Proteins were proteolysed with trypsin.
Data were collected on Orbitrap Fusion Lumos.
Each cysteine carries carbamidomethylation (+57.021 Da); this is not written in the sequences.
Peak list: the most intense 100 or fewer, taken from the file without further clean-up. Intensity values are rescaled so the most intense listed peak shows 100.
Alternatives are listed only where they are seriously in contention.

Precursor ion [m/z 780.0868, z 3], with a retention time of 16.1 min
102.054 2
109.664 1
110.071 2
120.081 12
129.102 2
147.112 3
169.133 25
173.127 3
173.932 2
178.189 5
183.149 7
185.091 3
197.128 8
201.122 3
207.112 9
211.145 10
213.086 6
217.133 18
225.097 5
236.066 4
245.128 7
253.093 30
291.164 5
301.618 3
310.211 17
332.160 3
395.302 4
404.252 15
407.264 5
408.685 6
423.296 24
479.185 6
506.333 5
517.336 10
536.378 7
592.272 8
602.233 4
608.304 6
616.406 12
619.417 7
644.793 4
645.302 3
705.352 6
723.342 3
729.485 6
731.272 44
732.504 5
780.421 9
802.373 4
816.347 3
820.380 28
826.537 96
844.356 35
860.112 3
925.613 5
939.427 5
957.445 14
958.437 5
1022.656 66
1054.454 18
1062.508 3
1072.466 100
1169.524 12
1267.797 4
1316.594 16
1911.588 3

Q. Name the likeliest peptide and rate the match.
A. DHPDHELIDPFPVPLVIIGSK
Probability correct: 0.99

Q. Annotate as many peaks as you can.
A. [(147.11, "y1+"), (291.16, "y3+"), (404.25, "y4+"), (517.34, "y5+"), (616.41, "y6+"), (729.49, "y7+"), (826.54, "y8+"), (925.61, "y9+"), (1022.66, "y10+"), (253.09, "b2+"), (602.23, "b5+"), (301.62, "b5++"), (731.27, "b6+"), (844.36, "b7+"), (957.45, "b8+"), (1072.47, "b9+"), (1169.52, "b10+"), (1316.59, "b11+"), (129.10, "y1-H2O+"), (939.43, "b8-H2O+"), (1054.45, "b9-H2O+"), (225.10, "a2+"), (169.13, "internal-PV-CO"), (183.15, "internal-PL-CO"), (185.09, "internal-PD-CO"), (197.13, "internal-PV"), (211.15, "internal-PL"), (213.09, "internal-PD"), (217.13, "internal-PF-CO"), (245.13, "internal-PF"), (310.21, "internal-VPL"), (407.26, "internal-PVPL"), (423.30, "internal-PLVI"), (479.19, "internal-PDHE"), (506.33, "internal-PVPLV"), (536.38, "internal-PLVII"), (592.27, "internal-PDHEL"), (619.42, "internal-PVPLVI"), (705.35, "internal-PDHELI"), (102.05, "E immonium"), (110.07, "H immonium"), (120.08, "F immonium")]

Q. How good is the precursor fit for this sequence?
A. The deviation from the calculated m/z of 780.0862 is +0.7 ppm.